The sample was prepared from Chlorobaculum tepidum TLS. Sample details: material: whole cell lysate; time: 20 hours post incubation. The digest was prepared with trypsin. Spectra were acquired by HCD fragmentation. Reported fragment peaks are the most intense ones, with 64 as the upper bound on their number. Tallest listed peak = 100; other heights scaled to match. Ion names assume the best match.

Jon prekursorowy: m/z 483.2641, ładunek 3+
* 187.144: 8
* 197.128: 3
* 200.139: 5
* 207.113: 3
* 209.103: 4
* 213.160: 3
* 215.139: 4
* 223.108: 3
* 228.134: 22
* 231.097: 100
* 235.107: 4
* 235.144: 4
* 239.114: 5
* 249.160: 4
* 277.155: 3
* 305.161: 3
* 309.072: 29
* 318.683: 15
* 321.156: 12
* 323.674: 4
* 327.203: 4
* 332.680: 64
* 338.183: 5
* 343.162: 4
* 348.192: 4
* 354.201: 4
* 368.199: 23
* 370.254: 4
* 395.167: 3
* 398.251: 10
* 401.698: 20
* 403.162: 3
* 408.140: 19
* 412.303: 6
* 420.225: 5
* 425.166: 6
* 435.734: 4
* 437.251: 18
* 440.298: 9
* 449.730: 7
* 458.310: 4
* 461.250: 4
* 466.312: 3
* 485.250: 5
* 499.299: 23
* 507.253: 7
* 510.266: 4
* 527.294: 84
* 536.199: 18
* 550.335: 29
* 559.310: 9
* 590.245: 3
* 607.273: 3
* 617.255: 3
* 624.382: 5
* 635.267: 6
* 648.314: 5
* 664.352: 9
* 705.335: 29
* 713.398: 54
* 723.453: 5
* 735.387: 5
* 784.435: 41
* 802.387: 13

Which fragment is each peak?
y2: 338.183
y3: 437.251
y4: 550.335
y5: 713.398
y6: 784.435
y7++: 461.250
b4: 398.251
b5: 527.294
b6: 664.352
b6++: 332.680
b7: 735.387
b7++: 368.199
b8++: 449.730
y2-NH3: 321.156
y3-NH3: 420.225
b5-NH3: 510.266
b6-H2O++: 323.674
a4: 370.254
a5: 499.299
AY-CO internal: 207.113
HA internal: 209.103
IV internal: 213.160
AY internal: 235.107
YI-CO internal: 249.160
YI internal: 277.155
AYI internal: 348.192
GAEH internal: 395.167
HAYI internal: 485.250

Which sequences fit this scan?
RLGAEHAYIVYR (99%)

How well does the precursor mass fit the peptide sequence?
m/z (calc) = 483.2650; error = -1.9 ppm.

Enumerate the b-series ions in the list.
b4, b5, b6, b7 and b8.

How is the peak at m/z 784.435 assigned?
Peak at m/z 784.435, assigned y6: the last 6 residues (AYIVYR), charge 1+.

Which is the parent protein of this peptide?
Glutamate synthase, small subunit (gltD-1, Q8KF59), residues 303 to 314.